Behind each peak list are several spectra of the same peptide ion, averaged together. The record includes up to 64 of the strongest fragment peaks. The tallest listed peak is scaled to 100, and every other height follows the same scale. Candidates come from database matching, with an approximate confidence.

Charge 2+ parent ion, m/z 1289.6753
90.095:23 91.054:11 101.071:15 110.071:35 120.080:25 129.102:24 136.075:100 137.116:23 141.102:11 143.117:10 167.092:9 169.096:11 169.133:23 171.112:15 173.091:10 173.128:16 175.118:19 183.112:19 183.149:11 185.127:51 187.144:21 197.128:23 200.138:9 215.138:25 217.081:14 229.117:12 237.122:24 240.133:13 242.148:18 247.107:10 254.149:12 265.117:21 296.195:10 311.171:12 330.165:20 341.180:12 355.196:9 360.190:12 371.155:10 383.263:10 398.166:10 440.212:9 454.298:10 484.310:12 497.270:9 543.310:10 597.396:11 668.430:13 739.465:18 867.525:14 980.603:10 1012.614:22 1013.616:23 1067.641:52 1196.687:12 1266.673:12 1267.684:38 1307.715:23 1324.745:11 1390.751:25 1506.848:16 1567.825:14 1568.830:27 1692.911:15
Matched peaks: 215.138 (b(2)), 197.128 (b(2)-H2O), 360.190 (b(3)-H2O), 187.144 (a(2)), 101.071 (immonium Q), 136.075 (immonium Y)
Sequences that fit:
* LTYT(+56.03)GSLGEVMQESIQAALTVVR(+56.03), weak
* RVQIEQLSPTFWRVVASYGWR, very weak

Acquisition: Taxonomy: Escherichia coli. Fragmentation by HCD.